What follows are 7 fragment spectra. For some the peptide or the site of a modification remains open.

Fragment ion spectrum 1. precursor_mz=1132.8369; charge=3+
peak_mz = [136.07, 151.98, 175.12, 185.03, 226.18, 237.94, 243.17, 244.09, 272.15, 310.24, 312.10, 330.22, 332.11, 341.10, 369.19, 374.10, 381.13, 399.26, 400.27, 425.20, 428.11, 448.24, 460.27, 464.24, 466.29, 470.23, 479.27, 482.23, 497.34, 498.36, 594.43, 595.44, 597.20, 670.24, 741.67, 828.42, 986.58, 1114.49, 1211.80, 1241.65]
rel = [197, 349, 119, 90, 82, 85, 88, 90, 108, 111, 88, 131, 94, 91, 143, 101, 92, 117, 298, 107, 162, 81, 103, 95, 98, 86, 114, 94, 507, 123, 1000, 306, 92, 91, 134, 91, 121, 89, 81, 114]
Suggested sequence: unidentified

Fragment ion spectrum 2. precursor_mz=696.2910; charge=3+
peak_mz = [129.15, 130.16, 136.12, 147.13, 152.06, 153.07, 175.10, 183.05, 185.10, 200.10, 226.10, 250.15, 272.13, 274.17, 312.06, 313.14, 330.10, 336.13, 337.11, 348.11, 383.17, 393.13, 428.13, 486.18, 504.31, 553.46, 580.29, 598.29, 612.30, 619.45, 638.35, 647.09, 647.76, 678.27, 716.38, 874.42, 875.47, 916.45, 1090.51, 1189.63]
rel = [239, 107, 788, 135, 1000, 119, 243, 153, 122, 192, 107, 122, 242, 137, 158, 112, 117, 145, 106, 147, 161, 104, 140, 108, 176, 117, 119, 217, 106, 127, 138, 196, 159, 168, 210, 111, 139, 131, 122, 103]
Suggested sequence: none found

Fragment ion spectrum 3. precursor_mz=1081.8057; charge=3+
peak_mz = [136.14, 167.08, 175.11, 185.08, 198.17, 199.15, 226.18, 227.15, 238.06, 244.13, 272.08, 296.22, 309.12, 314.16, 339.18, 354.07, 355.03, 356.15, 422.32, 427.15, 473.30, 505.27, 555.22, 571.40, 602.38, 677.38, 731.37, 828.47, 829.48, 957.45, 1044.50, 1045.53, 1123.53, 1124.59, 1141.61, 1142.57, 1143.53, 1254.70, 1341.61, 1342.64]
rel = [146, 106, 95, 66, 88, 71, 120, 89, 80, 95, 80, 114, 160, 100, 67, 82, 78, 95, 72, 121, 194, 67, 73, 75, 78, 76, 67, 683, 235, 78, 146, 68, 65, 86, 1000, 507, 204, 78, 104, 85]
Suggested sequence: no peptide assigned

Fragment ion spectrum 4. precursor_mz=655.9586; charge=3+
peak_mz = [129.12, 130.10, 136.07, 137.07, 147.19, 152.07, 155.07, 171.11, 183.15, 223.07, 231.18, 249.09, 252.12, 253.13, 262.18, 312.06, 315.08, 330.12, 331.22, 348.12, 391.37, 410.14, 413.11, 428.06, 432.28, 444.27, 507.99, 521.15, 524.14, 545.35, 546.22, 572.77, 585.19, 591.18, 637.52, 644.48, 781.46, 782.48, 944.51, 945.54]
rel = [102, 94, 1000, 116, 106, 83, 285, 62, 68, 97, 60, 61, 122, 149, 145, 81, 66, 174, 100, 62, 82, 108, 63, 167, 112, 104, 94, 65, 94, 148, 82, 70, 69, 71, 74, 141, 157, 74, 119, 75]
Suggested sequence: S[Phospho]LSTS[Phospho]GESLYHVLGLDK [very low]; S[Phospho]LS[Phospho]TSGESLYHVLGLDK [very low]; S[Phospho]LST[Phospho]SGESLYHVLGLDK [very low]; SLS[Phospho]TS[Phospho]GESLYHVLGLDK [very low]
The fragments leave the site open.
Peaks accounted for for the first candidate: 147.19 (y1), 262.18 (y2), 432.28 (y4), 545.35 (y5), 644.48 (y6), 781.46 (y7), 391.37 (y7²⁺), 944.51 (y8), 572.77 (y10²⁺), 637.52 (y11²⁺), 444.27 (y12³⁺), 129.12 (y1-H2O), 183.15 (b2-H3PO4), 253.13 (a2), 136.07 (imm(Y)), 782.48 (y7 isotope), 945.54 (y8 isotope)

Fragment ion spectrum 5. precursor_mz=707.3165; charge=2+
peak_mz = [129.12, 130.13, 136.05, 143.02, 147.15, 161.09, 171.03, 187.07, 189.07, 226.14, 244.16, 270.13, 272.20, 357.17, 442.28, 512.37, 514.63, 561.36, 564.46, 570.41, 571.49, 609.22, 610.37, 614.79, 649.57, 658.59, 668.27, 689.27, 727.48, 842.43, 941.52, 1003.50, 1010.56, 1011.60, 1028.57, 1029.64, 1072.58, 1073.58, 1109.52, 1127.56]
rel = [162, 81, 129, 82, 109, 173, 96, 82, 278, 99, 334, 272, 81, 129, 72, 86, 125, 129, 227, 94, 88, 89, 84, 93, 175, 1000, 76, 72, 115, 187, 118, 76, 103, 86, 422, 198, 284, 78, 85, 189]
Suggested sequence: STVSVDREES[Phospho]PK [high]
Molecular formula: C54H93N16O26P; Stretches of unproven order: S1-T2, V3-E9
Peaks accounted for: 147.15 (y1), 244.16 (y2), 189.07 (b2), 1003.50 (b9), 129.12 (y1-H2O), 226.14 (y2-H2O), 442.28 (y4-H3PO4), 842.43 (y7-H3PO4), 941.52 (y8-H3PO4), 1028.57 (y9-H3PO4), 1109.52 (y9-NH3), 1127.56 (y10-H3PO4), 614.79 (y11-H3PO4²⁺), 171.03 (b2-H2O), 270.13 (b3-H2O), 357.17 (b4-H2O), 1072.58 (b10-H3PO4), 161.09 (a2), 727.48 (y6-H3PO4 or b7-H2O), 658.59 (p-H3PO4²⁺), 1029.64 (y9-H3PO4 isotope), 1073.58 (b10-H3PO4 isotope)

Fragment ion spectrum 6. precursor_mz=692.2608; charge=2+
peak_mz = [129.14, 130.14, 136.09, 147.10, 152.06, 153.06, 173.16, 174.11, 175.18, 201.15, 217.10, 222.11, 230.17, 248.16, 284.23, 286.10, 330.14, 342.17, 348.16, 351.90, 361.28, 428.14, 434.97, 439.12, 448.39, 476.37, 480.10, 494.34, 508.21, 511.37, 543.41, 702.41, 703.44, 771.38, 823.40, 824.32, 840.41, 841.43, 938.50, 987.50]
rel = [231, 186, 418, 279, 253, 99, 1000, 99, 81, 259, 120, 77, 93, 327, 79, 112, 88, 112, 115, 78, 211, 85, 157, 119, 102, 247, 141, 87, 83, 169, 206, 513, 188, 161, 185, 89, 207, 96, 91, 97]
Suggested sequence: SLM[Oxidation]S[Phospho]S[Phospho]PEDLTK [high]
Molecular formula: C50H88N12O27P2S; Stretches of unproven order: S1-L2, P6-E7
Peaks accounted for: 147.10 (y1), 248.16 (y2), 361.28 (y3), 476.37 (y4), 702.41 (y6), 351.90 (y6²⁺), 201.15 (b2), 348.16 (b3), 129.14 (y1-H2O), 230.17 (y2-H2O), 771.38 (y7-H3PO4), 938.50 (y8-H3PO4), 543.41 (y9-H3PO4²⁺), 330.14 (b3-H2O), 173.16 (a2), 703.44 (y6 isotope)

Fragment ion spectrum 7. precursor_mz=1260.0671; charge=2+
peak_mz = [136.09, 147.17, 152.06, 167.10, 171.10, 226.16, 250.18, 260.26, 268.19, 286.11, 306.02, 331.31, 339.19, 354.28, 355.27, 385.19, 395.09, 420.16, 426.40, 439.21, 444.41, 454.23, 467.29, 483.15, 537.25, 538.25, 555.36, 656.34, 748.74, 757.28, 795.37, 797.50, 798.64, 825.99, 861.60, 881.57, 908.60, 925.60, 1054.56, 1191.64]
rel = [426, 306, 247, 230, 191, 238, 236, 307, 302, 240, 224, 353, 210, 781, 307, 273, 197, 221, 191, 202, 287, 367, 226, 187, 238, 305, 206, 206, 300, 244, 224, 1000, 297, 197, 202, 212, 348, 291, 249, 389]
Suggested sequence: SES[Phospho]PTADSDASSLHEQPQQIAIK [low]; SESPTADS[Phospho]DASSLHEQPQQIAIK [very low]; S[Phospho]ESPTADSDASSLHEQPQQIAIK [very low]; SESPTADSDAS[Phospho]SLHEQPQQIAIK [very low]
The fragments leave the site open.
Peaks accounted for for the first candidate: 147.17 (y1), 260.26 (y2), 331.31 (y3), 444.41 (y4), 797.50 (y7), 925.60 (y8), 1054.56 (y9), 1191.64 (y10), 426.40 (y4-H2O), 908.60 (y8-NH3), 286.11 (b3-H3PO4), 757.28 (b8-H3PO4), 748.74 (b15-H3PO4²⁺), 861.60 (b17-H3PO4²⁺), 555.36 (b6-H3PO4 or y5-NH3), 798.64 (y7 isotope)

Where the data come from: In terms of species, the sample is from Mus musculus. These spectra were measured on Orbitrap Fusion Lumos. Fragment m/z values are accurate only to about 0.5.